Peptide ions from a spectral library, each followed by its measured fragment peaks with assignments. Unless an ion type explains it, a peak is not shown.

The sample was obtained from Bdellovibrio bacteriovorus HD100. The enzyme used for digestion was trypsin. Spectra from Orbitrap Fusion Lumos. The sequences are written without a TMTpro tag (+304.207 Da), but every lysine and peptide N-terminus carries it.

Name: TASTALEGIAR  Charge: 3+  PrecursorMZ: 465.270
175.119 191 y1
229.129 151 y2-NH3
243.133 46 internal LE
246.154 68 y2
305.214 106 whole tag
378.267 230 a1
416.261 951 y4
449.304 70 a2
459.288 119 b2-H2O
477.299 310 b2
527.293 157 y5-H2O
545.303 999 y5
546.317 374 b3-H2O
564.330 205 b3
647.368 362 b4-H2O
658.387 567 y6
665.379 211 b4
708.419 59 a5
718.404 117 b5-H2O
729.424 251 y7
736.414 363 b5
830.468 53 y8
Confidence: high

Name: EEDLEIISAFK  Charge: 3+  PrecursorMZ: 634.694
183.112 34 internal IS-H2O
201.123 24 internal IS
299.698 40 y2++
305.215 32 whole tag
434.256 38 b1
451.319 259 y1
563.302 36 b2
598.387 464 y2
669.423 143 y3
678.326 375 b3
738.448 16 y4-H2O
756.456 300 y4
791.408 276 b4
869.541 48 y5
892.458 63 a5
920.451 999 b5
1005.541 19 a6
1033.535 221 b6
Confidence: high

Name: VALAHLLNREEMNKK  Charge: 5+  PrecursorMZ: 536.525
110.071 616 imm H
209.103 51 internal AH
223.155 60 internal HL-CO
251.150 64 internal HL
305.214 94 whole tag
322.187 39 internal LAH
376.287 72 a1
398.753 324 b5++
404.283 370 b1
442.314 48 y2++
451.320 127 y1
455.297 75 b6++
475.319 819 b2
499.336 73 y3++
588.403 692 b3
590.677 500 y9+++
628.372 786 y10+++
659.441 999 b4
674.058 372 y11+++
697.737 175 y12+++
759.111 155 y14+++
Confidence: high

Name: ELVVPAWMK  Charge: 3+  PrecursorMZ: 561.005
159.091 381 imm W
169.097 159 internal PA
258.124 31 internal AW
305.215 115 whole tag
355.177 108 internal PAW
376.211 125 y3-NH3++
406.263 271 a1
434.256 261 b1
451.319 699 y1
519.347 592 a2
547.341 621 b2
582.360 596 y2
618.413 131 a3
646.410 999 b3
745.477 675 b4
768.440 295 y3
839.481 125 y4
913.569 136 b6
936.534 154 y5
Confidence: high

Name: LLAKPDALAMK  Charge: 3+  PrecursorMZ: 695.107
284.124 64 internal PDA
305.214 403 whole tag
390.303 203 a1
418.298 665 b1
451.320 782 y1
517.864 813 b4++
531.382 326 b2
582.360 479 y2
602.419 322 b3
623.904 808 b6++
653.397 483 y3
659.422 180 b7++
715.963 289 b8++
741.454 120 y8++
751.483 323 b9++
766.484 171 y4
776.972 163 y9++
833.513 163 y10++
837.518 497 y5
1034.716 144 b4
1049.598 999 y7
1246.802 64 b6
1430.934 51 b8
Confidence: high

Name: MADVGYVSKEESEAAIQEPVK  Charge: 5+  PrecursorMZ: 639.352
136.075 515 imm Y
217.081 69 internal ES
230.113 58 internal QE-CO
242.149 53 internal IQ
258.108 93 internal QE
288.117 96 internal SEA
305.214 71 whole tag
324.223 334 y3++
371.190 41 internal IQE
451.319 762 y1
502.330 174 internal SK-H2O
507.288 69 b2
520.338 58 internal SK
550.387 222 y2
622.317 719 b3
647.440 908 y3
649.381 129 internal SKE
721.383 186 b4
758.470 66 y4-H2O
776.480 162 y4
778.408 999 b5
887.513 71 y5-NH3
904.541 93 y5
913.474 62 a6
941.469 410 b6
Confidence: high